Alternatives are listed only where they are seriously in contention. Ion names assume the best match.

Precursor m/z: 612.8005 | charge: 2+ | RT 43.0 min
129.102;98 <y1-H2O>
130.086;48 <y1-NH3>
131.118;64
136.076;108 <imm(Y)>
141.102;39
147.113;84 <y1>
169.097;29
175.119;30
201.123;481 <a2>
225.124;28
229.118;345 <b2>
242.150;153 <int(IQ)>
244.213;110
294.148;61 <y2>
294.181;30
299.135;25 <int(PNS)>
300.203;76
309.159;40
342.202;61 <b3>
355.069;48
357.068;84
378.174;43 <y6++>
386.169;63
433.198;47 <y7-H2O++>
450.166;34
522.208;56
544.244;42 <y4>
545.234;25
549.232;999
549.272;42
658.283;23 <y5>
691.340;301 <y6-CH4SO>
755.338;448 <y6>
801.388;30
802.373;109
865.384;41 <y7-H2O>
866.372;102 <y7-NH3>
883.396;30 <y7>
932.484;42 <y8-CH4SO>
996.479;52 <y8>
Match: DIIQPNSYM(ox)K (confidence 0.99)
Mods: oxidation on M9
Chemical formula: C53H85N13O18S
Monoisotopic mass: 1223.5856 Da
Error: +0.7 ppm
Bonds covered: 7 of 9
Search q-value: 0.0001
Organism: Entamoeba histolytica

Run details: organism=Entamoeba histolytica HM-1:IMSS. Sample details: strain: HM-1:IMSS; material: trophozoites; genotype: empty vector (pEhEx-HA mock); treatment: DSP crosslinking; medium: BIS medium; extract: anti-HA co-immunoprecipitation eluate. The protease here was trypsin. Instrument used: Orbitrap Fusion Lumos.